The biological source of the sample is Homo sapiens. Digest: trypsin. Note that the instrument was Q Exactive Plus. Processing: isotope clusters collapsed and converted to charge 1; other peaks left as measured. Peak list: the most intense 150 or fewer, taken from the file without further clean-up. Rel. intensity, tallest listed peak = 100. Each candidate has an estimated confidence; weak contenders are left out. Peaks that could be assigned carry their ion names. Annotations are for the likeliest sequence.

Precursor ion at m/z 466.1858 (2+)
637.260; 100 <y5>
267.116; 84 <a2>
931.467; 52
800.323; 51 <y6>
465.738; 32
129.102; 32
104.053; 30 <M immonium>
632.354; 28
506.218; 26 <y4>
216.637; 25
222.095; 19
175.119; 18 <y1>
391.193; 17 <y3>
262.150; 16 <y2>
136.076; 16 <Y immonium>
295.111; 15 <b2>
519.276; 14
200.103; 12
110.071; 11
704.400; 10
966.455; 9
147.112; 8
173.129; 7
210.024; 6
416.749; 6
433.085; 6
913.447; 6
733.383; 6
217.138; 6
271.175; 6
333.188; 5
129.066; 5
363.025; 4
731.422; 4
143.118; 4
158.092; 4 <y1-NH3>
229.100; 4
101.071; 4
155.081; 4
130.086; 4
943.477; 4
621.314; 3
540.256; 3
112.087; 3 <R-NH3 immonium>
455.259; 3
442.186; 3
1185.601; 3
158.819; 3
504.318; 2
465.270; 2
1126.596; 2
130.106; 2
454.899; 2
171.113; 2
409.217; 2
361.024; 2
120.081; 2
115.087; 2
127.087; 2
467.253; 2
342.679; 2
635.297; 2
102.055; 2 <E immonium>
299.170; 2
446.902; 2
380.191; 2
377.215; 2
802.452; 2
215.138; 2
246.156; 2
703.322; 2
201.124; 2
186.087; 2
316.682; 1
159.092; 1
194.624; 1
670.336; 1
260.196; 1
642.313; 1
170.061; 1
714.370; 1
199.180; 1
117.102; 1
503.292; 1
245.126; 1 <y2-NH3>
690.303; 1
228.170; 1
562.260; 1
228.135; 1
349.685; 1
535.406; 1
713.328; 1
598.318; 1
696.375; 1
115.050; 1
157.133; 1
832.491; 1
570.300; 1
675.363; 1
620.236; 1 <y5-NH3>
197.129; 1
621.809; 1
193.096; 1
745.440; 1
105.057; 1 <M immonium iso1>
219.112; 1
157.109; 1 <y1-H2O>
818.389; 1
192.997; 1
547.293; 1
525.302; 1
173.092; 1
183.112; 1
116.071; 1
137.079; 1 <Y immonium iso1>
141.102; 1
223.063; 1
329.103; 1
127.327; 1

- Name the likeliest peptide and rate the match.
  MYMDESR
Match probability: 0.99

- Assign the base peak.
  mz=637.260; ion=y5; description=the last 5 residues (MDESR), charge 1+

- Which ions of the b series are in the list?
  b2.

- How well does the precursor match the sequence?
  Error -0.5 ppm vs. calculated m/z 466.1860.